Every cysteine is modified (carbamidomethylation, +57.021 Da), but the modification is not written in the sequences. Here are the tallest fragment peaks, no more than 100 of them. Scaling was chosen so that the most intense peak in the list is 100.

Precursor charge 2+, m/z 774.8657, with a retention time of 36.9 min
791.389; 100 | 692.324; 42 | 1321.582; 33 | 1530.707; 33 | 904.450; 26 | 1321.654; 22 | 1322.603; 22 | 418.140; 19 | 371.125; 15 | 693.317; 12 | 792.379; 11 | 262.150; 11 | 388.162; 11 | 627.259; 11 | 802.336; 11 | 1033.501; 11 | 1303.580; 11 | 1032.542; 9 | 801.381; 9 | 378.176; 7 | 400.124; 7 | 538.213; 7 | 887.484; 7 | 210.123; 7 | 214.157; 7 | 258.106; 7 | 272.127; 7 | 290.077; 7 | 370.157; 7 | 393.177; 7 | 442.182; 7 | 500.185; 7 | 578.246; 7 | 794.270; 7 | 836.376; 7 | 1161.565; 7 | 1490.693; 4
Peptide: QVCEQIVNGQMSR [99%]
Calculated monoisotopic mass: 1547.7184 Da; Mass error: -1.0 ppm; Intensity explained: 56%; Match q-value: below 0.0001; Neutral mass: 1547.717 Da; Residues whose order the peaks leave open: Q1-V2, N8-M11, S12-R13
Matched peaks: 262.150 y2 | 692.324 y6 | 791.389 y7 | 904.450 y8 | 1032.542 y9 | 1161.565 y10 | 1321.582 y11 | 388.162 b3 | 1303.580 y11-H2O | 210.123 b2-H2O | 370.157 b3-H2O | 500.185 b4-NH3 | 627.259 b5-H2O | 258.106 int(EQ) | 418.140 int(CEQ)

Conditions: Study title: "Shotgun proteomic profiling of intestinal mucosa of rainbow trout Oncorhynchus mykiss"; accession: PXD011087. Organism(s): Oncorhynchus mykiss. Sample conditions: material: posterior intestinal mucosa; treatment: mock exposure (sterile tryptic soya broth); time: 3 days post exposure; extract: FASP tryptic digest. enzyme=trypsin. Spectrometer: TripleTOF 5600.